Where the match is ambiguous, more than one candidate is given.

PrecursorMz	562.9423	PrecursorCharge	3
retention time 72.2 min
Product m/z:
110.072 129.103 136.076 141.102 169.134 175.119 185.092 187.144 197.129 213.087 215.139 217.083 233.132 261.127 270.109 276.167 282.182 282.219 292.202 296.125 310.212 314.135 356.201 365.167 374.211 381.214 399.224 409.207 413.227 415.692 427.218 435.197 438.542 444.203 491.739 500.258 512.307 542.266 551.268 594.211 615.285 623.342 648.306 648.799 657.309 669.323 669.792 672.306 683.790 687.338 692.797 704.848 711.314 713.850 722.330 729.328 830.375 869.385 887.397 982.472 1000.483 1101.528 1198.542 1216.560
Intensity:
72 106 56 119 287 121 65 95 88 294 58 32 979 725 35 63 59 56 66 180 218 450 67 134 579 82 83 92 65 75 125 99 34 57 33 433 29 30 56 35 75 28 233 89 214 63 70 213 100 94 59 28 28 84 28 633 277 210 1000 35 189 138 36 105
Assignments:
imm. H 110.07
y1 175.12
int PD-CO 185.09
int TL-CO 187.14
b2-CH4SO 197.13
int PD 213.09
int TL 215.14
int DT 217.08
a2 233.13
b2 261.13
y2 276.17
int PDT-H2O 296.13
b3-CH4SO 310.21
int PDT 314.14
b3-H2O 356.20
y7(2+) 365.17
b3 374.21
y3 413.23
y8(2+) 415.69
int LPDT 427.22
y9-H2O(2+) 435.20
y13(3+) 438.54
y9(2+) 444.20
y10-H2O(2+) 491.74
y4 500.26
y11-H2O(2+) 542.27
y11(2+) 551.27
y5 615.29
b6-CH4SO 623.34
y13-H2O(2+) 648.31
y13-NH3(2+) 648.80
y13(2+) 657.31
b6-H2O 669.32
y6 672.31
b6 687.34
y14-H2O(2+) 704.85
y7-H2O 711.31
y14(2+) 713.85
y7 729.33
y8 830.38
y9-H2O 869.39
y9 887.40
y10-H2O 982.47
y10 1000.48
y11 1101.53
y12-H2O 1198.54
y12 1216.56
Putative peptide: M(ox)ILPDTLGTGGDSHTR
Assignment confidence: very high, 99%
Chemical formula: C69H115N21O26S | Monoisotopic mass: 1685.8043 Da | Mass error: +0.5 ppm | Matched intensity: 87% | Cleavages seen: 14 of 15 | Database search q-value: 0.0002 | Protein: Aconitate hydratase B (acnB, B9L6J0) | Residues: 480-495

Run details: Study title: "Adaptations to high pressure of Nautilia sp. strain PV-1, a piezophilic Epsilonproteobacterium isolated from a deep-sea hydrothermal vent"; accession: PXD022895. Derived from Nautilia sp. PV-1. Recorded for this sample: strain: PV-1; material: cells; genome: NZ_CP026530. Protein cleavage by trypsin. Instrument for these spectra: Q Exactive HF.